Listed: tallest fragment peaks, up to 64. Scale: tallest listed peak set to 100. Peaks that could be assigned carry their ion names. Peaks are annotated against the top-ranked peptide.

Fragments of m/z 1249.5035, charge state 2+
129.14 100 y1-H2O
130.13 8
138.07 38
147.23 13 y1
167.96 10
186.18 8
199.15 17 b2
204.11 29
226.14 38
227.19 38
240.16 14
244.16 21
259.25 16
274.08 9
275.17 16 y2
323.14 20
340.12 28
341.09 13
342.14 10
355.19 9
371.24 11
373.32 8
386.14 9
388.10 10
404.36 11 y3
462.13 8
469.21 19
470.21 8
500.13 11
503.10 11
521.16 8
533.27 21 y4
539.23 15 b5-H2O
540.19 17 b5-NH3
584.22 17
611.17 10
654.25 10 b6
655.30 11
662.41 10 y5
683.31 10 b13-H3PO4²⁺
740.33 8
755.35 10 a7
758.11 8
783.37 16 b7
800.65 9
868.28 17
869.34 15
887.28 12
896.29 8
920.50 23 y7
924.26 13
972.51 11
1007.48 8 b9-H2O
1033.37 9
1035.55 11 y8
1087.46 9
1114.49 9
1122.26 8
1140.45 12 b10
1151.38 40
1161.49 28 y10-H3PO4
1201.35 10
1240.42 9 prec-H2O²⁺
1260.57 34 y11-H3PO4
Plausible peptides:
#1 (-h2o)-ESDDKPEIEDVGS(ph)DEEEEEKK (99%)
Modifications: dehydration on the N-terminus and phosphorylation on S13
Calculated mass: 2496.9905 Da
Precursor error: +0.8 ppm
Bond coverage: 11 of 20
Protein: Heat shock protein HSP 90-alpha (Hsp90aa1, P07901)
Location: 251-271
Observed mass: 2496.992 Da
Order not shown by the fragments: E1-S2, D3-P6, I8-D10, V11-S13

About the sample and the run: The sample under study is from Mus musculus. Data acquired on Orbitrap Fusion Lumos. Fragment masses are of low resolution, good to about 0.5 m/z.